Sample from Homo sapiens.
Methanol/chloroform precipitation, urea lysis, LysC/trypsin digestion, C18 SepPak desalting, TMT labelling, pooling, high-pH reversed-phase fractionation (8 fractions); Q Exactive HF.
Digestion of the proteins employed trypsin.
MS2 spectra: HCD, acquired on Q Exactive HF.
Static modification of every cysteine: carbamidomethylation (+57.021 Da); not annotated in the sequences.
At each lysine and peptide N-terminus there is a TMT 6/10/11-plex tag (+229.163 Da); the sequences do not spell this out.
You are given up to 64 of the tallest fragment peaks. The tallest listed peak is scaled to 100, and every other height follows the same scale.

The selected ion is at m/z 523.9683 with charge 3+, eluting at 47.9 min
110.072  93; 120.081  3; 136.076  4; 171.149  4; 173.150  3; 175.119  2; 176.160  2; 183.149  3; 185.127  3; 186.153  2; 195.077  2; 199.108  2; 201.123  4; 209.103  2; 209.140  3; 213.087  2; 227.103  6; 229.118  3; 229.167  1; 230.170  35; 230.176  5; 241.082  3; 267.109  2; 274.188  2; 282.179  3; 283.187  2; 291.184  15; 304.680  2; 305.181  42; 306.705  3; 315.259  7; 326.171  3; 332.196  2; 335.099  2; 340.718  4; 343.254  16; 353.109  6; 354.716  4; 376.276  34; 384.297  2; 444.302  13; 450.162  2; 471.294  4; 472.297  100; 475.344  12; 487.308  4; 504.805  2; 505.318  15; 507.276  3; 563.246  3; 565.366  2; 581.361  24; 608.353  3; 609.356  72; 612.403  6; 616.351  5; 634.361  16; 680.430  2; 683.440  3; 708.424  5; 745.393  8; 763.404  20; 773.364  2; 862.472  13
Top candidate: LEHVVEEEK
How sure: 99%
Modified residues: only the fixed ones
Chemical formula: C64[13C]8H118N14[15N]2O22
Calculated mass: 1568.8816 Da
Share of listed intensity explained: 80%
Cleavages seen: 8 of 8
Protein match: Replication factor C subunit 5 (RFC5, P40937)
Residues: 186-194
Precursor neutral mass: 1568.883 Da
Residues whose order the peaks leave open: none
Identified fragments:
110.072  93 = immonium H; 120.081  3 = n/a; 136.076  4 = n/a; 171.149  4 = n/a; 173.150  3 = n/a; 175.119  2 = n/a; 176.160  2 = n/a; 183.149  3 = n/a; 185.127  3 = n/a; 186.153  2 = n/a; 195.077  2 = n/a; 199.108  2 = n/a; 201.123  4 = int(VE-CO); 209.103  2 = n/a; 209.140  3 = n/a; 213.087  2 = n/a; 227.103  6 = n/a; 229.118  3 = int(VE); 229.167  1 = n/a; 230.170  35 = tag ion; 230.176  5 = n/a; 241.082  3 = n/a; 267.109  2 = int(EH); 274.188  2 = n/a; 282.179  3 = n/a; 283.187  2 = n/a; 291.184  15 = n/a; 304.680  2 = n/a; 305.181  42 = b3++; 306.705  3 = n/a; 315.259  7 = a1+; 326.171  3 = n/a; 332.196  2 = n/a; 335.099  2 = n/a; 340.718  4 = n/a; 343.254  16 = b1+; 353.109  6 = n/a; 354.716  4 = b4++; 376.276  34 = y1+; 384.297  2 = n/a; 444.302  13 = a2+; 450.162  2 = n/a; 471.294  4 = n/a; 472.297  100 = b2+; 475.344  12 = n/a; 487.308  4 = y2-H2O+; 504.805  2 = n/a; 505.318  15 = y2+; 507.276  3 = n/a; 563.246  3 = n/a; 565.366  2 = n/a; 581.361  24 = a3+; 608.353  3 = n/a; 609.356  72 = b3+; 612.403  6 = n/a; 616.351  5 = y3-H2O+; 634.361  16 = y3+; 680.430  2 = a4+; 683.440  3 = n/a; 708.424  5 = b4+; 745.393  8 = y4-H2O+; 763.404  20 = y4+; 773.364  2 = n/a; 862.472  13 = y5+